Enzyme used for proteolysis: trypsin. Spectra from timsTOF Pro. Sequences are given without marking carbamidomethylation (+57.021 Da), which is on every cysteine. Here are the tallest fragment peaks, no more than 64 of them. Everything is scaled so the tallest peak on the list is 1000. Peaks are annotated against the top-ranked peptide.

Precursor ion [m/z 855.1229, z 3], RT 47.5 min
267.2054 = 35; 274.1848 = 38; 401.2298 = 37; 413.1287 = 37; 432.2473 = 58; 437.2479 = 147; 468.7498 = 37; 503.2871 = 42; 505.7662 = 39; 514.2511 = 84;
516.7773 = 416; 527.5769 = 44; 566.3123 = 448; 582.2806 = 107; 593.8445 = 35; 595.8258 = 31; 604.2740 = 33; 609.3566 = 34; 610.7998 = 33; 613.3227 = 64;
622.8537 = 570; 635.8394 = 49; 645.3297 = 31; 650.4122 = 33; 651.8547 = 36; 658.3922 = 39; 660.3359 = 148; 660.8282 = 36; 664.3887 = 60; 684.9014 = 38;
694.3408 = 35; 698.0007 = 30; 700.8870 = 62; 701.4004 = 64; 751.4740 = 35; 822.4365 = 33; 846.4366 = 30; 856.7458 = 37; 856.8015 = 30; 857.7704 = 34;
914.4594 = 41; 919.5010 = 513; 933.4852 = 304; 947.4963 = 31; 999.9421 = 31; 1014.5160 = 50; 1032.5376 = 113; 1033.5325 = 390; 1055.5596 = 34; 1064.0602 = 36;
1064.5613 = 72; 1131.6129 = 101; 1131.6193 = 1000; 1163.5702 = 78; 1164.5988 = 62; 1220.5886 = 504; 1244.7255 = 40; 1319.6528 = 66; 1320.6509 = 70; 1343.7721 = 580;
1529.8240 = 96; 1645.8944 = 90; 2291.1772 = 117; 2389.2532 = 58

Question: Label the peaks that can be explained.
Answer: [(274.1848, "y2 +VR"), (437.2479, "y3 +Y"), (664.3887, "y5 +QV"), (822.4365, "y7 +AS"), (919.5010, "y8 +P"), (1163.5702, "y10 +ED"), (582.2806, "y10 2+"), (1220.5886, "y11 +G"), (610.7998, "y11 2+"), (1319.6528, "y12 +V"), (660.3359, "y12 2+"), (933.4852, "b10"), (1032.5376, "b11 +V"), (516.7773, "b11 2+"), (1131.6129, "b12 +V"), (566.3123, "b12 2+"), (622.8537, "b13 2+ +L"), (1343.7721, "b14 +V"), (700.8870, "b15 2+ +G"), (1529.8240, "b16 +E"), (1014.5160, "b21 2+"), (1064.0602, "b22 2+ +V"), (2389.2532, "b24 +YV"), (1055.5596, "b22-NH3 2+"), (1064.5613, "b22 2+ isotope"), (1320.6509, "y12 isotope")]

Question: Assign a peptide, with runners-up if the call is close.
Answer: AEHGVTPGLAVVLVGEDPASQVYVR (99%)

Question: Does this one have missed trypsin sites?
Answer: No missed cleavages.